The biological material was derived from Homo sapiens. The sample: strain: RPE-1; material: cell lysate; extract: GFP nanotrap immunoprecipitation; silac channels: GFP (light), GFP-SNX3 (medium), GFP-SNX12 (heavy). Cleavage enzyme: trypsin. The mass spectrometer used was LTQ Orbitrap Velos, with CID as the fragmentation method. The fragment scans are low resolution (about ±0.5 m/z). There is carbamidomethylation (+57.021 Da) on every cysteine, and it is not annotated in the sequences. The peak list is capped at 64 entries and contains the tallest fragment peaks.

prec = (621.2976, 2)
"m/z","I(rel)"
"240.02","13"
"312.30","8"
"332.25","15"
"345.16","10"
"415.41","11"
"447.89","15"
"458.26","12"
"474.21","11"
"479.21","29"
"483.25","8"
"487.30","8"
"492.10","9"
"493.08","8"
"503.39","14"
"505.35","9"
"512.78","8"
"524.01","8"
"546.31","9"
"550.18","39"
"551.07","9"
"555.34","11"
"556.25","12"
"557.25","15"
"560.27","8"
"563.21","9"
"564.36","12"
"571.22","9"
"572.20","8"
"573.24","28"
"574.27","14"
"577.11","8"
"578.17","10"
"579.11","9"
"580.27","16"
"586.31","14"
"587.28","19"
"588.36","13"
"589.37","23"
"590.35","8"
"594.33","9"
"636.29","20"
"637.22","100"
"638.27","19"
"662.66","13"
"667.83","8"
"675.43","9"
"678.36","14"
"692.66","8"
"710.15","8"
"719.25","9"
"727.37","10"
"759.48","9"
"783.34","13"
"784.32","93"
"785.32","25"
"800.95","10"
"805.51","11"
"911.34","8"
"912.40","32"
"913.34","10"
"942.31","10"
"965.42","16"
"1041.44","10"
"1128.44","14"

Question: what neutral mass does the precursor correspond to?
Multiplying (m/z − 1.00728) by 2 gives a neutral mass of 1240.581 Da.

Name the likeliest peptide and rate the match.
ISEQFSAM[Oxidation]FR[Label:13C(6)15N(4)] - 99%

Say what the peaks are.
637.22  y5
784.32  y6
550.18  y4
912.40  y7
479.21  y3
785.32  y6 13C
638.27  y5 13C
587.28  b5-18
332.25  y2
1128.44  y9
458.26  b4
913.34  y7 13C
1041.44  y8
551.07  y4 13C
312.30  b3-18
577.11  a5